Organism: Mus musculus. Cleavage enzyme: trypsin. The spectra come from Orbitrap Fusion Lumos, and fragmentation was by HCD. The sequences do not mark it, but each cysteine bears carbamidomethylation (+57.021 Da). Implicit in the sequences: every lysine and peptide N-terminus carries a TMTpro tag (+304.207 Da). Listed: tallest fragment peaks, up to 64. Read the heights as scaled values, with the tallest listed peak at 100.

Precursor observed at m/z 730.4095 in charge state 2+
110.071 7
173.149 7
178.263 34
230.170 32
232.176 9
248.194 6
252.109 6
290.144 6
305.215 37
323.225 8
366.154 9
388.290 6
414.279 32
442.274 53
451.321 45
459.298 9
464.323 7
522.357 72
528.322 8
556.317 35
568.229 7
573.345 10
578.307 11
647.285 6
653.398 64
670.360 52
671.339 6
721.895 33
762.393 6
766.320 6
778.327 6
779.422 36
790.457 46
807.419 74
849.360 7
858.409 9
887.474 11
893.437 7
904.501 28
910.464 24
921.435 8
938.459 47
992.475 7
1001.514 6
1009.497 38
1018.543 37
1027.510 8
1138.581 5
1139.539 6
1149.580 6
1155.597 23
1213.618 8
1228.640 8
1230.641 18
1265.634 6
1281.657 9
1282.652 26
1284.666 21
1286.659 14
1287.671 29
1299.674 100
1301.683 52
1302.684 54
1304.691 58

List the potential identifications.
{"HNNHMAK": "confident"}

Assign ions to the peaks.
110.071,imm H
252.109,internal-NH
305.215,whole tag
366.154,internal-NNH
414.279,a1
442.274,b1
451.321,y1
522.357,y2
528.322,a2
556.317,b2
653.398,y3
670.360,b3
721.895,parent-NH3++
779.422,a4
790.457,y4
807.419,b4
887.474,y5-NH3
904.501,y5
910.464,a5
921.435,b5-NH3
938.459,b5
992.475,b6-NH3
1001.514,y6-NH3
1009.497,b6
1018.543,y6

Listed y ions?
y1, y2, y3, y4, y5 and y6.

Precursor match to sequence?
Calc. m/z 730.4078, error +2.3 ppm.